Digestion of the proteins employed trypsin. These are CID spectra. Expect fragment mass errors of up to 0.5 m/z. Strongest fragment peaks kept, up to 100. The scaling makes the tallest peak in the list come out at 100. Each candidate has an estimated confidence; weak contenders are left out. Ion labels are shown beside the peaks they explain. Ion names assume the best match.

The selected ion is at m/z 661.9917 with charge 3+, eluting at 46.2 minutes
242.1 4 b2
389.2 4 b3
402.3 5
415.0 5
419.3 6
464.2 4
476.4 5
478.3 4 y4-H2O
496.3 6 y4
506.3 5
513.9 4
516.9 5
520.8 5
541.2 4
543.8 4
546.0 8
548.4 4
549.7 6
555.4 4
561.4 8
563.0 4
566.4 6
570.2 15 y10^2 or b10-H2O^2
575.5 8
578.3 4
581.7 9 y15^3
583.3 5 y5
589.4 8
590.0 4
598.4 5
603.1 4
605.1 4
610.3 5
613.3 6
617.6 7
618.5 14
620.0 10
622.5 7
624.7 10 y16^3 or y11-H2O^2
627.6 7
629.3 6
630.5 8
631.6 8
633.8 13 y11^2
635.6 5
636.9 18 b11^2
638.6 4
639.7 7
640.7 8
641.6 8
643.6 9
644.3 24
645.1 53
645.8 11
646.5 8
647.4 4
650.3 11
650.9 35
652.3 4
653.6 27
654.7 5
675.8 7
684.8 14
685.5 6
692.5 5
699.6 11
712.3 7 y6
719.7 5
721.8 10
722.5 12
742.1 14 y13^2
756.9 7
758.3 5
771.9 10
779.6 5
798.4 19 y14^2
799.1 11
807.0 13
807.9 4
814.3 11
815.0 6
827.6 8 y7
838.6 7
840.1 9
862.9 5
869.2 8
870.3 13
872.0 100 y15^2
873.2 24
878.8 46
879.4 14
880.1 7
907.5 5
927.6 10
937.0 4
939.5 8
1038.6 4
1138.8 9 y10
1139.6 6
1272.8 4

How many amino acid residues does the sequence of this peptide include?
The peptide has 17 residues.

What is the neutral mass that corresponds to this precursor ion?
1982.953 Da; that is (m/z − 1.00728) times 3.

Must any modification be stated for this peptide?
Yes; oxidation on M3.

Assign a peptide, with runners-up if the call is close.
{"LQM[Oxidation]LDTKPTIDESSFSR": 0.99}